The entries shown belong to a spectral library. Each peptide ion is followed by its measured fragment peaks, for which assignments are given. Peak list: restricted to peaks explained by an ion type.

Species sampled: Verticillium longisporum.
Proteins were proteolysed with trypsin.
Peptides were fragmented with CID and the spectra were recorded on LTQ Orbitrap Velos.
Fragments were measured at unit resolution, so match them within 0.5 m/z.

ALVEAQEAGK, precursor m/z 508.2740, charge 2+
157.09   6 (a2)
185.29   11 (b2)
204.34   15 (y2)
275.33   6 (y3)
404.39   15 (y4)
413.36   9 (b4)
416.41   62 (y8(2+))
484.18   17 (b5)
499.49   99 (prec-18(2+))
532.49   12 (y5)
595.41   5 (b6-17)
603.39   46 (y6)
732.46   100 (y7)
741.40   8 (b7)
795.35   5 (b8-17)
831.63   67 (y8)
How sure: 99%

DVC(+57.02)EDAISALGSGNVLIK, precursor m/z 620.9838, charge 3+
260.28   14 (y2)
373.46   8 (y3)
451.16   16 (y9(2+))
472.07   27 (b9-18(2+) or y4)
481.36   13 (b9(2+))
537.62   74 (b10(2+))
566.21   25 (b11(2+))
586.54   10 (y12(2+) or y5)
609.61   42 (b12(2+))
643.50   35 (y6)
644.60   5 (y6 M+1)
690.25   6 (b6)
730.49   24 (y7)
731.56   5 (y7 M+1)
743.99   5 (y15(2+))
745.09   19 (b15(2+))
769.38   22 (y8-18)
787.50   100 (y8)
788.53   24 (y8 M+1)
801.25   60 (b16(2+))
803.17   36 (b7)
804.36   5 (b7 M+1)
823.90   27 (y16(2+))
848.98   16 (b17-18(2+))
857.81   76 (b17(2+))
872.25   5 (b8-18)
890.15   6 (b8)
900.54   5 (y9)
961.34   39 (b9)
962.49   5 (b9 M+1)
1074.23   11 (b10)
How sure: 99%

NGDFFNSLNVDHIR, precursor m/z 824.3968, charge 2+
425.17   14 (y3)
540.41   51 (y4)
607.96   16 (y10(2+))
621.29   8 (y5-18)
639.46   24 (y5)
739.15   22 (y12(2+))
753.41   51 (y6)
754.54   16 (y6 M+1)
764.22   8 (b7-18)
767.45   10 (y13(2+))
815.69   100 (prec-18(2+))
866.49   21 (y7)
867.40   9 (y7 M+1)
878.36   11 (b8-17)
953.55   29 (y8)
1009.52   8 (b9)
1067.60   29 (y9)
1068.64   15 (y9 M+1)
1091.55   19 (b10-17)
1214.54   38 (y10)
1215.67   11 (y10 M+1)
1360.53   10 (b12)
1361.66   12 (y11)
1473.71   13 (b13)
1474.62   10 (b13 M+1)
How sure: 99%

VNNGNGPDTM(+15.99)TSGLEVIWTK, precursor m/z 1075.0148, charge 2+
434.23   100 (y3)
538.06   16 (b6-18)
547.34   58 (y4)
646.41   41 (y5)
775.57   41 (y6)
911.48   59 (y17(2+))
945.53   24 (y8)
968.71   84 (y18(2+))
998.32   17 (b10-18)
1032.72   39 (y9)
1133.60   51 (y10)
1134.49   25 (y10 M+1)
1187.49   16 (b12-17)
1280.59   44 (y11)
1281.71   24 (y11 M+1)
1381.57   35 (y12)
1382.50   21 (y12 M+1)
1584.60   35 (b16-18)
1585.70   41 (b16-17)
1602.63   25 (b16)
1633.79   16 (y15-17)
1650.69   46 (y15)
1651.82   48 (y15 M+1)
1697.64   46 (b17-18)
1698.66   59 (b17-17)
1699.78   27 (b17-17 M+1)
1715.58   58 (b17)
1716.61   37 (b17 M+1)
How sure: 99%

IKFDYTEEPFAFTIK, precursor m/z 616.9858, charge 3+
412.47   100 (y7(2+))
508.36   13 (y4)
513.81   46 (b8(2+))
579.59   19 (y5)
636.30   9 (b10(2+))
649.42   7 (b5-18)
667.54   6 (b5)
671.48   8 (b11(2+))
768.43   6 (b6)
823.58   59 (y7)
824.73   37 (y7 M+1)
897.73   16 (b7)
898.54   6 (b7 M+1)
How sure: 99%